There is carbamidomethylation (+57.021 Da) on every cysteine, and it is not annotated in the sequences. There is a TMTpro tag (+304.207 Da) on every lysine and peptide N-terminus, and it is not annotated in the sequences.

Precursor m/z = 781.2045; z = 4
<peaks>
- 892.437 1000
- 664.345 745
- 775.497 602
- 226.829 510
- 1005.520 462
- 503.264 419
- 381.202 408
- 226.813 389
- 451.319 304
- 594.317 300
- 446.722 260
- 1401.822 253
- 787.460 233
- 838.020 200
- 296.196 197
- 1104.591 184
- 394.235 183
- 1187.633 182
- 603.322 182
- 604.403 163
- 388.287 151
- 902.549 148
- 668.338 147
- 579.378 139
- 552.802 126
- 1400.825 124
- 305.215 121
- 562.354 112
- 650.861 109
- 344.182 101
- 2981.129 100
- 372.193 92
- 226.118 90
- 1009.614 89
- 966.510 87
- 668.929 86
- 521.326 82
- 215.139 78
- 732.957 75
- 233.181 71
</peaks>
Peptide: TEEPMLVTIELPQEKPVQK
Certainty: 99%
Calculated mass: 3120.7926 Da | Mass error: -1.2 ppm | Matched intensity: 56% | Source protein: Hypothetical abductin-like protein (Bd0416, Q6MQP4) | Species: Bdellovibrio bacteriovorus | Measured neutral mass: 3120.789 Da | Residues the ladder does not order: T1-E3, P4-M5, T8-I9, P16-V17
Peak annotations: 215.14 (internal TI); 226.12 (internal PQ); 305.22 (tag ion); 344.18 (internal TIE); 451.32 (y1); 521.33 (y8(3+)); 562.35 (y2-NH3); 579.38 (y2); 604.40 (y5(2+)); 664.35 (b3); 668.93 (y6(2+)); 732.96 (y7(2+)); 775.50 (y4); 787.46 (internal PQEK); 838.02 (y9(2+)); 892.44 (b5); 902.55 (y10(2+)); 1005.52 (b6); 1009.61 (y12(2+)); 1104.59 (b7); 1187.63 (b8-H2O)

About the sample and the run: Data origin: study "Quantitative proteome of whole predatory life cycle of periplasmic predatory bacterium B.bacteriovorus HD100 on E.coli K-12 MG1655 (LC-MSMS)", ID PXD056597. Sample: Bdellovibrio bacteriovorus HD100. Sample details: strain: HD100 and K-12 MG1655; material: cell pellet; genotype: wild type; medium: Ca/HEPES buffer. Protease used: trypsin. The instrument was Orbitrap Fusion Lumos.